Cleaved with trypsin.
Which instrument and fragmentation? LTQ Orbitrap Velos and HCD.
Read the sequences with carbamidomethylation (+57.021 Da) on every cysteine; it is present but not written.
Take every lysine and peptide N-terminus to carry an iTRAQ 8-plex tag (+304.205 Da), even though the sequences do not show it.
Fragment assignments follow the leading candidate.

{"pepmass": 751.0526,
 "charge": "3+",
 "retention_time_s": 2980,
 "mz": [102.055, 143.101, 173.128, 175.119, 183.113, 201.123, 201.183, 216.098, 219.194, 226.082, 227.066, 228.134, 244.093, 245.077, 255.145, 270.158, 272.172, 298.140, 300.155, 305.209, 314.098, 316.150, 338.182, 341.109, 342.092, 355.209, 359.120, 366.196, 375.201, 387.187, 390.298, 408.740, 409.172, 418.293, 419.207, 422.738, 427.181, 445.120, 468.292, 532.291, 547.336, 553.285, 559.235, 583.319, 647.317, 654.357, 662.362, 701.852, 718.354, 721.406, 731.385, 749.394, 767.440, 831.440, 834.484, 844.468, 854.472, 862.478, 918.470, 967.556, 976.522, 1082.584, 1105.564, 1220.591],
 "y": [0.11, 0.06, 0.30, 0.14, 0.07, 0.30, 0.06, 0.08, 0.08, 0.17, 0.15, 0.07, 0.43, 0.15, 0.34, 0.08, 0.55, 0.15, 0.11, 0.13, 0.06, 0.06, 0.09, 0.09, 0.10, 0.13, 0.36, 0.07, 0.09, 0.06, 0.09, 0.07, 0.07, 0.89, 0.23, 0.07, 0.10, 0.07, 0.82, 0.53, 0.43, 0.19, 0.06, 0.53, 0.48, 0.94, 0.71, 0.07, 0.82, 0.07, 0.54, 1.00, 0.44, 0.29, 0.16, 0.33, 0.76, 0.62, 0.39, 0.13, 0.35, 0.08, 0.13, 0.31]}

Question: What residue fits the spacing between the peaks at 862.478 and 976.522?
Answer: Taking the difference yields 114.044, in agreement with asparagine (N), residue mass 114.043.

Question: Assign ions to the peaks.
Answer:
- 175.12: y1 +R
- 272.17: y2 +P
- 419.21: y3 +M[Oxidation]
- 532.29: y4 +L
- 647.32: y5 +D
- 718.35: y6 +A
- 831.44: y7 +L
- 918.47: y8 +S
- 418.29: b1 +I
- 547.34: b2 +E
- 662.36: b3 +D
- 749.39: b4 +S
- 862.48: b5 +I
- 976.52: b6 +N
- 1105.56: b7 +E
- 1220.59: b8 +D
- 255.15: y2-NH3
- 355.21: y3-CH4SO
- 468.29: y4-CH4SO
- 583.32: y5-CH4SO
- 654.36: y6-CH4SO
- 767.44: y7-CH4SO
- 854.47: y8-CH4SO
- 967.56: y9-CH4SO
- 1082.58: y10-CH4SO
- 731.39: b4-H2O
- 844.47: b5-H2O
- 390.30: a1
- 721.41: a4
- 834.48: a5
- 173.13: SI-CO internal
- 183.11: SI-H2O internal
- 201.12: SI internal
- 216.10: NE-CO internal
- 226.08: NE-H2O internal
- 227.07: ED-H2O internal
- 228.13: IN internal
- 244.09: NE internal
- 245.08: ED internal
- 298.14: DSI-H2O internal
- 300.16: LAD internal
- 316.15: DSI internal
- 341.11: NED-H2O internal
- 359.12: NED internal
- 387.19: SLAD internal
- 102.06: imm E
- 305.21: cleaved tag

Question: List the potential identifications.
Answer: IEDSINEDLSLADLM[Oxidation]PR (high)

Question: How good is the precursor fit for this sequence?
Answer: From the calculated m/z, 751.0525, an error of +0.1 ppm follows.

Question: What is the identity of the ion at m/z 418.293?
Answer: Ion: b1. m/z: 418.293. Corresponds to the first residue (I), charge 1+.

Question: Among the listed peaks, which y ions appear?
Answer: y1, y2, y3, y4, y5, y6, y7 and y8.